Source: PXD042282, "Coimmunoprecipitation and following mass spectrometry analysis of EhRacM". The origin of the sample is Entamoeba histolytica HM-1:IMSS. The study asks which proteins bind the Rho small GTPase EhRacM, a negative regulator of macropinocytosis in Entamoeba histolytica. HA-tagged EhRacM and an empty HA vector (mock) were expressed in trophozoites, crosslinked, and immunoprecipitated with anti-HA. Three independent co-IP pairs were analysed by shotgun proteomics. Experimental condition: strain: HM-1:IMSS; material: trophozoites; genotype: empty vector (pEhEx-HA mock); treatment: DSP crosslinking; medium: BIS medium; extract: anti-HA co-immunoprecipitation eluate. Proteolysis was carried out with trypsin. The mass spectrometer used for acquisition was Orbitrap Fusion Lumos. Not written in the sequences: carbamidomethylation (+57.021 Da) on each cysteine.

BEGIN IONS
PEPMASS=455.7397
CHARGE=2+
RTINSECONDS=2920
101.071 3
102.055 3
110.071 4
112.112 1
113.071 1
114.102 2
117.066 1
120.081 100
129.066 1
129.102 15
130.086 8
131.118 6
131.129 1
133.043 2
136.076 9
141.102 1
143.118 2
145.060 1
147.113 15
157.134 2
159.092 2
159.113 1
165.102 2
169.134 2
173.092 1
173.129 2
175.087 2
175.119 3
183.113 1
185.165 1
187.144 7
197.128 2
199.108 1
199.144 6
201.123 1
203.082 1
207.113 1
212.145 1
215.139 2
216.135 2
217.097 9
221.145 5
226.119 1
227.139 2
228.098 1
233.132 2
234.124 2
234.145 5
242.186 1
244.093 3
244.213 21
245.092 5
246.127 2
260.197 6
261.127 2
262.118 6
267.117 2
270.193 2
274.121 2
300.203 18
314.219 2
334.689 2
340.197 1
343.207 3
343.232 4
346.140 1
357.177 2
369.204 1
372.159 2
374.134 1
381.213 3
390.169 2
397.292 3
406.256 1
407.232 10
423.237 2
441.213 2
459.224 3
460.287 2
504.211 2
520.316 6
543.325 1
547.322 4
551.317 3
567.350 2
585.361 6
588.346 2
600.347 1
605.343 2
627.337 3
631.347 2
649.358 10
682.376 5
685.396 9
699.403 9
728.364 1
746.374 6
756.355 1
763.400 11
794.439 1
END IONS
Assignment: FNEIM[Oxidation]LK
Estimated probability: 99%
Competing matches: n/a
Modifications: oxidation on M5
Elemental formula: C41H67N9O12S
Precursor mass error: +2.0 ppm
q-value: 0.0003
Observed mass: 909.465 Da
Stretches of unproven order: none
Ions assigned: 102.055 (Imm-E), 120.081 (Imm-F), 129.102 (y1-H2O), 130.086 (y1-NH3), 147.113 (y1), 233.132 (internal IM[Oxidation]-CO), 234.124 (a2), 242.186 (y2-H2O), 244.093 (internal NE), 245.092 (b2-NH3), 260.197 (y2), 261.127 (internal IM[Oxidation]), 262.118 (b2), 343.232 (y3-CH4SO), 357.177 (internal NEI), 372.159 (internal EIM[Oxidation]-H2O), 374.134 (b3-NH3), 390.169 (internal EIM[Oxidation]), 407.232 (y3), 504.211 (internal NEIM[Oxidation]), 520.316 (y4), 585.361 (y5-CH4SO), 631.347 (y5-H2O), 649.358 (y5), 699.403 (y6-CH4SO), 746.374 (y6-NH3), 763.400 (y6)